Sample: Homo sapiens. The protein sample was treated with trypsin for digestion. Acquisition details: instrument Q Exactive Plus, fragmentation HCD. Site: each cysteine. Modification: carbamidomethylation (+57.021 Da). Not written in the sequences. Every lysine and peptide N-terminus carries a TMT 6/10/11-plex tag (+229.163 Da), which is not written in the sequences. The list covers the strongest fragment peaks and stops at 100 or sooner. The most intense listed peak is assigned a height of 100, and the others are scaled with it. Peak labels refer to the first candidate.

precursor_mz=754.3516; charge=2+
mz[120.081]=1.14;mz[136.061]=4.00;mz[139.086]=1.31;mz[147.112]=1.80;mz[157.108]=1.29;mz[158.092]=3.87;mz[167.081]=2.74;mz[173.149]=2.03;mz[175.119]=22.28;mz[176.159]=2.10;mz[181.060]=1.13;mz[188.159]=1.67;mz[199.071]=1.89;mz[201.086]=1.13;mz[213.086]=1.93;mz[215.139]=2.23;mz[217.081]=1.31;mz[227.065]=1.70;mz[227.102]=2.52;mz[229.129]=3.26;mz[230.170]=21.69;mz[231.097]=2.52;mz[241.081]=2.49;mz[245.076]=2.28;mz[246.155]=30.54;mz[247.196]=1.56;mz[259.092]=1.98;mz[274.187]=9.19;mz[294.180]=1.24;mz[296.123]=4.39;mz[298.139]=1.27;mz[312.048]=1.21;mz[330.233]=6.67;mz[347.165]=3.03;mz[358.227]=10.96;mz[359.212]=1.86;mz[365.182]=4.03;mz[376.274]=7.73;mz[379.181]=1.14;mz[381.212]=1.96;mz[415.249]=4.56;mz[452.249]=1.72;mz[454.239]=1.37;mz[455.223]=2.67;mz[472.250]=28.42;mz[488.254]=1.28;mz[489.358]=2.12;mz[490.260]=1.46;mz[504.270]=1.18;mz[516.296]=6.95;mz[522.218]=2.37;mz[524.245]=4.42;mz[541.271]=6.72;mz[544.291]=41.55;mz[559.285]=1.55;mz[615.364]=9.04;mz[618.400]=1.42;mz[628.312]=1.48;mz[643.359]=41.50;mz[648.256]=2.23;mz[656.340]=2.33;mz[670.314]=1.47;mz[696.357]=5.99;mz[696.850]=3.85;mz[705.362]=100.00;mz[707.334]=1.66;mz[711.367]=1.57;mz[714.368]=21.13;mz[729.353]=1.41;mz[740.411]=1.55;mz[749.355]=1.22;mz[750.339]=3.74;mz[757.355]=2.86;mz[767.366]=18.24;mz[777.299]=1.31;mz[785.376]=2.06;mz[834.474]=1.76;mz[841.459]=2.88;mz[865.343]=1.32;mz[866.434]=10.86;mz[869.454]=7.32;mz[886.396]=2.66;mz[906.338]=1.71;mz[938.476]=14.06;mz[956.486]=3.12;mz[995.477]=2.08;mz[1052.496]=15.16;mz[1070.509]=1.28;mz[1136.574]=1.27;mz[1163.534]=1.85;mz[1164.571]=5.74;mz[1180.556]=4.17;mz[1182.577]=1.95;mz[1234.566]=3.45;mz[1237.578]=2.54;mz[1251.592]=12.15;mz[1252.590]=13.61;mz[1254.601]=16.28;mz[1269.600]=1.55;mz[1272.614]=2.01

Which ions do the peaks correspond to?
- y1 +R, 175.119
- y2 +A, 246.155
- y4 +PE, 472.250
- y7 +PES(+79.97), 865.343
- b1 +Q, 358.227
- b2 +G, 415.249
- b3 +E, 544.291
- b4 +V, 643.359
- b5 +P, 740.411
- b6 +E, 869.454
- y1-H2O, 157.108
- y1-NH3, 158.092
- y2-NH3, 229.129
- y4-H2O, 454.239
- y4-NH3, 455.223
- y5-H3PO4, 541.271
- y6-H3PO4, 670.314
- y7-H3PO4, 767.366
- y8-H3PO4, 866.434
- y9-H3PO4, 995.477
- y10-H3PO4, 1052.496
- b7-H3PO4, 938.476
- b9-H3PO4, 1164.571
- a1, 330.233
- a3, 516.296
- a4, 615.364
- a6, 841.459
- prec-H3PO4^2, 705.362
- EA internal, 201.086
- PE internal, 227.102
- PEA internal, 298.139
- intact tag, 230.170

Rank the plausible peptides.
QGEVPES(+79.97)PEAR (prob. 99%)

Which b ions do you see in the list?
b1, b2, b3, b4, b5 and b6.

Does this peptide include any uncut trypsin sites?
It has none.

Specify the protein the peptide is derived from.
Nuclear body protein SP140-like protein (SP140L, Q9H930), residues 174 to 184.

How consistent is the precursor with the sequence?
The error is -2.1 ppm, given a calculated m/z of 754.3532.